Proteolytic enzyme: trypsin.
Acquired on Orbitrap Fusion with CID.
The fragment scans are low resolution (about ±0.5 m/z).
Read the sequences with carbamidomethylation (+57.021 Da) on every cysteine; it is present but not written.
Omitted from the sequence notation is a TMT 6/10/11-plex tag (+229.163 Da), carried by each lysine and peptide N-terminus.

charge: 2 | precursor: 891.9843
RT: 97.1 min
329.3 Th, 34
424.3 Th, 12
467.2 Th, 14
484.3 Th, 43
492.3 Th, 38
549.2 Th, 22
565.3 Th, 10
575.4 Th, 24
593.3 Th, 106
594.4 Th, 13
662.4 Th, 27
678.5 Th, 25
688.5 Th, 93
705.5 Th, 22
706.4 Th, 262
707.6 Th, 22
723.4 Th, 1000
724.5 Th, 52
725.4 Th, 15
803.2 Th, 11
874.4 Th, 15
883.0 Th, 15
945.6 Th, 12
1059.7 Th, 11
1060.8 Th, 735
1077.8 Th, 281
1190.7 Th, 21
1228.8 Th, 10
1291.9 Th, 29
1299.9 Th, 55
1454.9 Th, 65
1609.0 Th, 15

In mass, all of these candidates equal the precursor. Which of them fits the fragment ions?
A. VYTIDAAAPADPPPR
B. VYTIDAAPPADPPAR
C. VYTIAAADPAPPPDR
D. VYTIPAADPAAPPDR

Result: D, VYTIPAADPAAPPDR. Matched fragment ions of the b and y series: 9 for A, 12 for B, 11 for C and 17 for D.

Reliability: 0.99
Peak annotations: 484.3 (y4), 723.4 (y7), 1077.8 (y11), 1190.7 (y12), 1291.9 (y13), 1454.9 (y14), 329.3 (b1), 492.3 (b2), 593.3 (b3), 945.6 (b7), 1060.8 (b8), 1228.8 (b10), 1299.9 (b11), 1609.0 (b14), 705.5 (y7-18), 575.4 (b3-18), 688.5 (b4-18), 565.3 (a3), 678.5 (a4), 706.4 (b4 or y7-17), 594.4 (b3 M+1), 724.5 (y7 M+1)